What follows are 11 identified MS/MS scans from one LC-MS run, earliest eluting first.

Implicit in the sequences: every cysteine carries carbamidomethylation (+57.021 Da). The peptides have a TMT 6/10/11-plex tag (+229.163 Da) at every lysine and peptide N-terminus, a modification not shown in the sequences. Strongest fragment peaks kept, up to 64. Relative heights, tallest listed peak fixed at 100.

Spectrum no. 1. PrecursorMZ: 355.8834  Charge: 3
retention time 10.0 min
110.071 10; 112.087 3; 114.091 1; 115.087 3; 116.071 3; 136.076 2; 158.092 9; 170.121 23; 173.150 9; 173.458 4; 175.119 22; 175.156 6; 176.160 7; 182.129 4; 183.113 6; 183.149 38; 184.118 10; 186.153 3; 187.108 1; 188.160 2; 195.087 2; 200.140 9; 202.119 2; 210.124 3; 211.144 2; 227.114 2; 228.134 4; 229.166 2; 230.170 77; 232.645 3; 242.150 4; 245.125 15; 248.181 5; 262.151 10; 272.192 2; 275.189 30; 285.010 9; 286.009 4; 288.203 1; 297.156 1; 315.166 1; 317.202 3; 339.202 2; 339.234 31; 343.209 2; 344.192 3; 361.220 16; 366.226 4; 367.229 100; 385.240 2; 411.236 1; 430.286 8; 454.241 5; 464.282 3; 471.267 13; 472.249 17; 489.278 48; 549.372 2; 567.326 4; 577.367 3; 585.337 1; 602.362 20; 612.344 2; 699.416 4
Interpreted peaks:
367.23  b1
230.17  intact tag
489.28  y4
183.15  int(PI-CO)
339.23  a1
175.12  y1
602.36  y5
472.25  y4-NH3
361.22  y3
245.13  y2-NH3
471.27  y4-H2O
262.15  y2
184.12  b1(2+)
110.07  Imm-H
200.14  int(QV-CO)
158.09  y1-NH3
242.15  int(IQ)
699.42  y6
228.13  int(QV)
577.37  b3
464.28  b2
344.19  y3-NH3
112.09  Imm-R-NH3
232.65  b2(2+)
211.14  int(PI)
549.37  a3
339.20  int(PIQ)
343.21  y3-H2O
585.34  y5-NH3
297.16  int(QVS-H2O)
315.17  int(QVS)
187.11  int(VS)
Candidates, best first:
1) HPIQVSR, probability 99%
Formula: C44[13C]4H81N14[15N]O12 | Monoisotopic mass: 1064.6294 Da | Bond coverage: 6 of 6 | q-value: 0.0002 | Stretches of unproven order: none

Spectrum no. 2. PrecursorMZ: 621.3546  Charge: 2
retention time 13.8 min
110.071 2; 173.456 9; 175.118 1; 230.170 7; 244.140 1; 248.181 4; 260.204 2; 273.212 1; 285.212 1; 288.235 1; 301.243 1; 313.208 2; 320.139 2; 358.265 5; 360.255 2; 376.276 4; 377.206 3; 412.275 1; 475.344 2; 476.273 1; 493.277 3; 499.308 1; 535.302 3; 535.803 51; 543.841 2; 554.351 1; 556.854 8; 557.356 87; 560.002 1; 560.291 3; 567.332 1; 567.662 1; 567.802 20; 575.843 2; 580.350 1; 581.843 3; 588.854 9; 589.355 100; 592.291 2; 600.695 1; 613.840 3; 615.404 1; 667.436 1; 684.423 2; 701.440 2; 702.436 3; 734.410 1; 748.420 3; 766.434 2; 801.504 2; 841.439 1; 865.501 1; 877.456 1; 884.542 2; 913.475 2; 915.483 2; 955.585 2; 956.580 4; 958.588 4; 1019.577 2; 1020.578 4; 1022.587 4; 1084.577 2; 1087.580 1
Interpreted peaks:
589.36  prec-CH4SO(2+)
230.17  intact tag
358.27  y1-H2O
376.28  y1
702.44  y5-CH4SO
748.42  y5-H2O
377.21  b1
801.50  y6-CH4SO
766.43  y5
475.34  y2
615.40  y4-CH4SO
412.28  b2-CH4SO
865.50  y6
476.27  b2
499.31  b3-CH4SO
Candidates, best first:
1) M[Oxidation]VSGM[Oxidation]VK, probability 90%
Formula: C47[13C]8H98N10[15N]2O15S2 | Monoisotopic mass: 1240.6925 Da | Bond coverage: 4 of 6 | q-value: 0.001 | Stretches of unproven order: S3-M5

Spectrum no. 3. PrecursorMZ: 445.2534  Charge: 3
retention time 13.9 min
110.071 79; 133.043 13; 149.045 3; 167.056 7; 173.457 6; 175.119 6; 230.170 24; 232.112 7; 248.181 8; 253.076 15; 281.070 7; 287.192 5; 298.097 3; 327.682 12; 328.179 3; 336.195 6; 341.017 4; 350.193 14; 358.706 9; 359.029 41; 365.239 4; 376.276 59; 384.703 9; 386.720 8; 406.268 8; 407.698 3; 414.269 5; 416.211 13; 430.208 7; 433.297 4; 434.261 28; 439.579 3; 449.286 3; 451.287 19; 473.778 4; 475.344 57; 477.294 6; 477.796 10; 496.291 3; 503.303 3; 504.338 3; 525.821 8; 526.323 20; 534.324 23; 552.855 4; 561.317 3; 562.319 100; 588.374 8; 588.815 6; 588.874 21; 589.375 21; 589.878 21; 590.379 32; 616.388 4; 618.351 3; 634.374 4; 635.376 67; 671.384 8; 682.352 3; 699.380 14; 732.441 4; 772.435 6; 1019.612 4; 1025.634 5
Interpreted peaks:
562.32  b3
110.07  Imm-H
635.38  y3
376.28  y1
475.34  y2
434.26  b2
230.17  intact tag
534.32  a3
699.38  b4
350.19  b4(2+)
133.04  Imm-C(cam)
406.27  a2
671.38  a4
386.72  y4(2+)
430.21  b5(2+)
772.44  y4
287.19  b1
298.10  int(HC)
439.58  prec-NH3(3+)
682.35  b4-NH3
618.35  y3-NH3
Candidates, best first:
1) GFQHCVK, probability 99%
Formula: C54[13C]8H98N14[15N]2O14S | Monoisotopic mass: 1332.7378 Da | Bond coverage: 6 of 6 | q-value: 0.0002 | Stretches of unproven order: none

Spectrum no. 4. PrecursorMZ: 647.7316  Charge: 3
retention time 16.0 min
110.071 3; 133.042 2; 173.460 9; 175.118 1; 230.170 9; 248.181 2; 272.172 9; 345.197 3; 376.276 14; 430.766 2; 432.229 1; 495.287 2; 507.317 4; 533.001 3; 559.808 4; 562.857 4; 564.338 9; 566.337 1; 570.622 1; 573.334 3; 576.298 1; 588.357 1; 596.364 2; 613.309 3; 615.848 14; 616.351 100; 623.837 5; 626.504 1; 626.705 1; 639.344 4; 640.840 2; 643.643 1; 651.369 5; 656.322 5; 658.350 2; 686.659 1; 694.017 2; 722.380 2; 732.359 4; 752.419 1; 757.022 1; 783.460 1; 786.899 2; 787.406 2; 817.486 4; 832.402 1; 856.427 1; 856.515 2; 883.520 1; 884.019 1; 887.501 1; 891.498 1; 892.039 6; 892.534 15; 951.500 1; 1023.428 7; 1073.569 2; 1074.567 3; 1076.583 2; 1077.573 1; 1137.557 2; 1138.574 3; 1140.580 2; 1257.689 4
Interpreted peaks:
376.28  y1
230.17  intact tag
562.86  y5(2+)
817.49  b3
533.00  y7(3+)
345.20  b1
783.46  b7(2+)
Candidates, best first:
1) DKDEYVKK, probability 85%
Formula: C77[13C]16H153N15[15N]4O24 | Monoisotopic mass: 1940.1754 Da | Bond coverage: 3 of 7 | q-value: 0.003 | Stretches of unproven order: K2-D3, E4-K7

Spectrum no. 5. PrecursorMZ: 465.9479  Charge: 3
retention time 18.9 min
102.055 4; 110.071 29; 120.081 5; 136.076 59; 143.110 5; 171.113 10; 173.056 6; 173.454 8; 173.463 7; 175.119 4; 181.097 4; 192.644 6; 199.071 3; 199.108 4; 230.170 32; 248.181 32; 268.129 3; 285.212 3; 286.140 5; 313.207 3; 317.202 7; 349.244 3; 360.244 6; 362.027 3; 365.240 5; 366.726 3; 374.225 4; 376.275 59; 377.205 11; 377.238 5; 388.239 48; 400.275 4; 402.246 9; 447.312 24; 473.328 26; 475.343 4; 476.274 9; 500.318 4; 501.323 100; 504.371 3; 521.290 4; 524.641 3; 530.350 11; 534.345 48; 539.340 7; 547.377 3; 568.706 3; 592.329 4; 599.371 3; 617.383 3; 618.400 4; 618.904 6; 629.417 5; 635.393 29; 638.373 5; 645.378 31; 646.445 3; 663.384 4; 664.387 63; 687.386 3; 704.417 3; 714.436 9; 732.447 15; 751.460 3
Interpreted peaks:
501.32  b3
664.39  b4
136.08  Imm-Y
376.28  y1
534.35  y3
388.24  b2
230.17  intact tag
635.39  y4
473.33  a3
447.31  y2
732.45  y5
171.11  int(PT-CO)
714.44  y5-H2O
317.20  b1
360.24  a2
286.14  int(PTS)
199.11  int(PT)
181.10  int(PT-H2O)
366.73  y5(2+)
617.38  y4-H2O
268.13  int(PTS-H2O)
Candidates, best first:
1) SAIYPTSAK, probability 99%
Formula: C58[13C]8H108N12[15N]2O18 | Monoisotopic mass: 1394.8175 Da | Bond coverage: 8 of 8 | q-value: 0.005 | Stretches of unproven order: none

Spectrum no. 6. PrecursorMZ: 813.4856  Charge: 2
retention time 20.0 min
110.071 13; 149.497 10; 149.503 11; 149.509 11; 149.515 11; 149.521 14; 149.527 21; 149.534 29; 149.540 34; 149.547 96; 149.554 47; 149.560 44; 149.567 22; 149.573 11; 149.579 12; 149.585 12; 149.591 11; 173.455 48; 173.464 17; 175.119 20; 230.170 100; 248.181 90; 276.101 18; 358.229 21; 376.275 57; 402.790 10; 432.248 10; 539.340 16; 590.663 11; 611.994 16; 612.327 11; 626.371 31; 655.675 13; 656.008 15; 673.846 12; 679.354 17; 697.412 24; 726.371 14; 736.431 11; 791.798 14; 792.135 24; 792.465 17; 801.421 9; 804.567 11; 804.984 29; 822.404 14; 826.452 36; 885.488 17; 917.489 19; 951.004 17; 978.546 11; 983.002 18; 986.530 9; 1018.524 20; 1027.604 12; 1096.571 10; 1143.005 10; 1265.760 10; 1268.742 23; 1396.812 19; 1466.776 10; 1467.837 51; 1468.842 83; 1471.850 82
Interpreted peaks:
230.17  intact tag
376.28  y1
822.40  b5
804.57  y3
432.25  b2
1265.76  y7
Candidates, best first:
1) MAQFDAKK, probability 90%
Formula: C65[13C]12H127N14[15N]3O18S | Monoisotopic mass: 1624.9579 Da | Bond coverage: 4 of 7 | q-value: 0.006 | Stretches of unproven order: Q3-D5, A6-K7

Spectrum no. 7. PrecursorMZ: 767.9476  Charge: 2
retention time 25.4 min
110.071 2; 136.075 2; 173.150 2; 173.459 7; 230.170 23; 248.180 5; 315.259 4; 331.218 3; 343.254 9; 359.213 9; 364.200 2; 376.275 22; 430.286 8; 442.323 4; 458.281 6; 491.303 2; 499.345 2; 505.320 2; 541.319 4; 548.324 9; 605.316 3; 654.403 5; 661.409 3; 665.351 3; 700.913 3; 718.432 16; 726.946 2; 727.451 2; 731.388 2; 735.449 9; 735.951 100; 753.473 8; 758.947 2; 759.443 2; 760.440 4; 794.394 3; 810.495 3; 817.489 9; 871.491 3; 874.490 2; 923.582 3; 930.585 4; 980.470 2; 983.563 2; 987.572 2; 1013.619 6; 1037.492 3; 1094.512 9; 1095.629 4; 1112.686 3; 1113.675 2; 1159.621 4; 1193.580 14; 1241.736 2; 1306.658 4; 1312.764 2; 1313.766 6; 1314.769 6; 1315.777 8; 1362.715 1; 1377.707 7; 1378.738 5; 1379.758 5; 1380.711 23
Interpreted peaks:
735.95  prec-CH4SO(2+)
230.17  intact tag
376.28  y1
718.43  y5
548.32  y3
359.21  b1
430.29  a2
753.47  b5-CH4SO
1013.62  y8-CH4SO
458.28  b2
654.40  b4-CH4SO
1095.63  b9-CH4SO
541.32  b3-CH4SO
930.59  y7
1159.62  b9
1112.69  y9-CH4SO
810.50  b6-CH4SO
661.41  y4
923.58  b7-CH4SO
331.22  a1
605.32  b3
874.49  b6
987.57  b7
759.44  prec-NH3(2+)
491.30  y2
758.95  prec-H2O(2+)
Candidates, best first:
1) EVM[Oxidation]LVGIGDK, probability 99%
Formula: C62[13C]8H121N13[15N]2O20S | Monoisotopic mass: 1533.8842 Da | Bond coverage: 8 of 9 | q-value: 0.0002 | Stretches of unproven order: L4-V5
Probable second peptide in the scan: IVGGWECEK/2 at m/z 768.42, with b2 442.32, b3 499.35, y2 505.32, y3 665.35, y4 794.39, b6 871.49, y5 980.47, y6 1037.49, y7 1094.51, y8 1193.58

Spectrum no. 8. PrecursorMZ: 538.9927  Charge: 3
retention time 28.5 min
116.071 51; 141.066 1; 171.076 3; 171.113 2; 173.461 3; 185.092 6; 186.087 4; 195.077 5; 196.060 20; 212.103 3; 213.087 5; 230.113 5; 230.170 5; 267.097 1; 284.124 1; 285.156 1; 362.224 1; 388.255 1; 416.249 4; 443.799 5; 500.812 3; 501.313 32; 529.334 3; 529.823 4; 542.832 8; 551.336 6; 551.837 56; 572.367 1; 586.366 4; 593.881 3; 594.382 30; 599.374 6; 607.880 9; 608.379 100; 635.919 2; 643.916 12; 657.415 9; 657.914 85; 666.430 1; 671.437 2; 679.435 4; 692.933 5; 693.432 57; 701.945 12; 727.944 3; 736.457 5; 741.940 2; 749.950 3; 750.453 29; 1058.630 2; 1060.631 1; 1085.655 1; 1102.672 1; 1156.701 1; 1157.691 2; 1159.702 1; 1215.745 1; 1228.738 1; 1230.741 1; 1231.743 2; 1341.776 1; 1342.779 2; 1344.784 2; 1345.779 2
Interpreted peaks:
608.38  b6(2+)
657.91  b7(2+)
693.43  b8(2+)
551.84  b5(2+)
116.07  y1
501.31  b4(2+)
750.45  b9(2+)
542.83  b5-H2O(2+)
599.37  b6-H2O(2+)
230.17  intact tag
213.09  y2-NH3
230.11  y2
443.80  b3(2+)
416.25  b1
186.09  int(AN)
529.33  b2
212.10  y2-H2O
741.94  b9-NH3(2+)
171.11  int(VA)
1215.75  b6
1102.67  b5
285.16  int(VAN)
284.12  y3-NH3
388.26  a1
Candidates, best first:
1) WIKDTIVANP, probability 99%
Formula: C70[13C]8H125N15[15N]2O19 | Monoisotopic mass: 1613.9547 Da | Bond coverage: 9 of 9 | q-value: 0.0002 | Stretches of unproven order: none

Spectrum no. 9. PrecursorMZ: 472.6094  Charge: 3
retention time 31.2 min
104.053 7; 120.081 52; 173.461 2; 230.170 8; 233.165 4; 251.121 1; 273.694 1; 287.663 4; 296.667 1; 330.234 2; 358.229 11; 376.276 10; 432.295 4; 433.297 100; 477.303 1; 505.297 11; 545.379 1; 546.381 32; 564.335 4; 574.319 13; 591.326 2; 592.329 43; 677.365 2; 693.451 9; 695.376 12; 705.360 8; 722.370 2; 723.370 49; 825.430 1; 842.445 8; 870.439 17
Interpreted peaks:
433.30  y2
120.08  Imm-F
723.37  b4
592.33  b3
546.38  y3
870.44  b5
574.32  b3-H2O
695.38  a4
505.30  b2
358.23  b1
376.28  y1
693.45  y4
705.36  b4-H2O
230.17  intact tag
842.45  a5
104.05  Imm-M
564.34  a3
330.23  a1
477.30  a2
273.69  y3(2+)
Candidates, best first:
1) QFSMFLGK, probability 99%
Formula: C61[13C]8H108N12[15N]2O15S | Monoisotopic mass: 1414.8048 Da | Bond coverage: 7 of 7 | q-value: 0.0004 | Stretches of unproven order: none

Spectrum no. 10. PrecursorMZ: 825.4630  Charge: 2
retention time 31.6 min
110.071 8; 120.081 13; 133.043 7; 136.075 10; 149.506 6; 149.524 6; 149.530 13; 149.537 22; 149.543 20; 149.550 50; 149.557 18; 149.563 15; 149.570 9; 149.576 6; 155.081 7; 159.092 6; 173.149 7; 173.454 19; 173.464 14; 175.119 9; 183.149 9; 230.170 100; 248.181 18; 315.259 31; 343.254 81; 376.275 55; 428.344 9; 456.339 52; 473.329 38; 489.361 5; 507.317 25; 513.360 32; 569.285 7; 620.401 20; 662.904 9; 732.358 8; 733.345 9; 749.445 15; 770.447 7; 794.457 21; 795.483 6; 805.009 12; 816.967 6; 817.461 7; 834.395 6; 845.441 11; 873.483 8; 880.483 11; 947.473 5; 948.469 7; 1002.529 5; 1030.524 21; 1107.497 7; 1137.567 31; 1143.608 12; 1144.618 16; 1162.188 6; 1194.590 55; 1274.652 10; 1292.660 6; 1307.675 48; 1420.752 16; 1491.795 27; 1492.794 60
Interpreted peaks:
230.17  intact tag
343.25  b1
376.28  y1
1194.59  y8
456.34  b2
1307.68  y9
513.36  b3
315.26  a1
1137.57  y7
507.32  y2
1030.52  b7
620.40  y3
1144.62  b8 iso1
749.45  y4
1143.61  b8
880.48  y5
1274.65  b9
428.34  a2
155.08  int(GP)
569.29  y7(2+)
133.04  Imm-C(cam)
770.45  b5
1002.53  a7
Candidates, best first:
1) LLGPCMEIMK, probability 99%
Formula: C67[13C]8H130N14[15N]2O18S3 | Monoisotopic mass: 1648.9120 Da | Bond coverage: 8 of 9 | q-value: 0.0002 | Stretches of unproven order: P4-C5

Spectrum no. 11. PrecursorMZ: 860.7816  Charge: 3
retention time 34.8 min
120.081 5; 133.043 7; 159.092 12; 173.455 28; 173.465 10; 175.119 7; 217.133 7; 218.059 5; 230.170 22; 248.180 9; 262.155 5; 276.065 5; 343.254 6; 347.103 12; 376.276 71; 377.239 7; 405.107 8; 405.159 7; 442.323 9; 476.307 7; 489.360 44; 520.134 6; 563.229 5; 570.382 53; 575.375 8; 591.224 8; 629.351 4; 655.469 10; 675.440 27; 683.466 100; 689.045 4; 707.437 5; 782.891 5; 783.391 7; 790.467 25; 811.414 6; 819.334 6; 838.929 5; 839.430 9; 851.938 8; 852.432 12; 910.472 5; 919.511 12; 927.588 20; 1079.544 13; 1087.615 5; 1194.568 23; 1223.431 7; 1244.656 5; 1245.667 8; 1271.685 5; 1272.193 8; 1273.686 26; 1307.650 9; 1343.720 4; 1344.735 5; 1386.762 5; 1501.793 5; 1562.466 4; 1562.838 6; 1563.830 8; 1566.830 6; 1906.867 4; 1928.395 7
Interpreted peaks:
683.47  b4
376.28  y1
570.38  b3
489.36  y2
675.44  y3
1273.69  b9
790.47  y4
1194.57  y7
230.17  intact tag
927.59  b6
1079.54  y6
919.51  y5
159.09  Imm-W
347.10  int(CGE)
655.47  a4
442.32  b2
1307.65  y8
591.22  int(PFCGE)
405.11  int(DCE)
133.04  Imm-C(cam)
405.16  int(PFC)
520.13  int(DCED)
343.25  b1
1501.79  b11
1386.76  b10
218.06  int(CG)
1087.62  b7
276.07  int(DC)
120.08  Imm-F
Candidates, best first:
1) IVQIPFCGEIDCEDWIK, probability 99%
Formula: C111[13C]8H184N24[15N]2O33S2 | Monoisotopic mass: 2579.3170 Da | Bond coverage: 14 of 16 | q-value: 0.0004 | Stretches of unproven order: P5-F6, G8-E9

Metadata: Sample origin: Homo sapiens. Conditions of this sample: material: sperm from semen; clinical group: normal. The proteins were cleaved with trypsin. Note that the data were acquired on Orbitrap Fusion with HCD fragmentation.